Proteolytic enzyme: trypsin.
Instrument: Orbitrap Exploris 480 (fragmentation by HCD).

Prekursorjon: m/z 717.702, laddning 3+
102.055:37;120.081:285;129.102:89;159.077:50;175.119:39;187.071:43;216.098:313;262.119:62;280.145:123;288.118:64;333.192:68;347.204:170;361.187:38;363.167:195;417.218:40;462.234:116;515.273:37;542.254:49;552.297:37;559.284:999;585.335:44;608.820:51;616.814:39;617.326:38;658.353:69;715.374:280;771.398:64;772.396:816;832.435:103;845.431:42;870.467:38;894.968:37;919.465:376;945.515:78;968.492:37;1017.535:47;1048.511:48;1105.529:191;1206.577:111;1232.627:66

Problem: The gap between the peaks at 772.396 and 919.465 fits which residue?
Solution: The spacing comes out at 147.069. That corresponds to phenylalanine (F), residue mass 147.068.

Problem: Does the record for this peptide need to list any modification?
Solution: The answer is no.

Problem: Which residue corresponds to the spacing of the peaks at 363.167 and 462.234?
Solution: Measured gap 99.067 versus residue mass 99.068: a match to valine (V).

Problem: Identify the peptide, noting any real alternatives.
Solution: TNFVKNQLTGEFGGVPDTAR
Est. probability: 0.99

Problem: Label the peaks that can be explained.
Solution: immonium E 102.055; immonium F 120.081; internal TG 159.077; y1 175.119; internal GE 187.071; b2 216.098; internal NF 262.119; y5^2 280.145; internal TGE 288.118; y3 347.204; internal NFV 361.187; b3 363.167; b4 462.234; b9-NH3^2 515.273; y5-NH3 542.254; b10^2 552.297; y5 559.284; b11^2 616.814; y6 658.353; y7 715.374; y8 772.396; b7 832.435; b16^2 845.431; y17^2 894.968; y9 919.465; b8 945.515; y18^2 968.492; y10 1048.511; y11 1105.529; y12 1206.577; b11 1232.627

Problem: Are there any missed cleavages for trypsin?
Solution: 1 skipped, after K5.

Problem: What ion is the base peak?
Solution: The peak at m/z 559.284 is assigned to y5, which represents the last 5 residues (PDTAR), charge 1+.